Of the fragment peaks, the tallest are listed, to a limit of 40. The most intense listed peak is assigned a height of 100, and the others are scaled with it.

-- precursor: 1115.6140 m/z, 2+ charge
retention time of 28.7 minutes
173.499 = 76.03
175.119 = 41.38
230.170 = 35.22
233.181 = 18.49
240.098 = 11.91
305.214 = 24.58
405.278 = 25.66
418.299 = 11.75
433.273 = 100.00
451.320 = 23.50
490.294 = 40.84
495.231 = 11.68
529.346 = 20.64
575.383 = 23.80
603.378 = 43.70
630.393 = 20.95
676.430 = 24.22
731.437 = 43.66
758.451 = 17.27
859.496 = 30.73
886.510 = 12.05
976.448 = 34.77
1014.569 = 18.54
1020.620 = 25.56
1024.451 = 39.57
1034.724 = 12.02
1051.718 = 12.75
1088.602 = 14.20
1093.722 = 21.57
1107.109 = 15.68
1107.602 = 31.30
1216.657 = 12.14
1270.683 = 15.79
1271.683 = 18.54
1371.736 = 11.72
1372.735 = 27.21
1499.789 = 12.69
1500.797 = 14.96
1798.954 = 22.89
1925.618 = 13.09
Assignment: [TMTpro]-QGLQQTQQQQQTAALVR
Reliability: 0.99
Modified residues: a TMTpro tag on the N-terminus | Chemical formula: C87[13C]7H161N29[15N]2O31 | Calculated mass: 2229.2150 Da | Precursor error: -0.7 ppm | Explained intensity: 59% | Backbone bonds with an ion: 13 of 16 | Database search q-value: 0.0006 | Residues whose order the peaks leave open: A13-V16
Fragment ions: 175.119 (y1+), 305.214 (cleaved tag), 405.278 (a1+), 433.273 (b1+), 490.294 (b2+), 529.346 (y5+), 575.383 (a3+), 603.378 (b3+), 630.393 (y6+), 731.437 (b4+), 758.451 (y7+), 859.496 (b5+), 886.510 (y8+), 1014.569 (y9+), 1088.602 (b7+), 1107.109 (prec-NH3++), 1107.602 (prec-NH3++ isotope), 1216.657 (b8+), 1270.683 (y11+), 1271.683 (y11+ isotope), 1371.736 (y12+), 1499.789 (y13+), 1500.797 (y13+ isotope)

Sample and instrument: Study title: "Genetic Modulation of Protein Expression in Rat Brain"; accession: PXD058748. Species of origin: Rattus norvegicus. Experimental condition: material: whole brain. Cleaved with trypsin. Data were collected with HCD fragmentation on Orbitrap Fusion.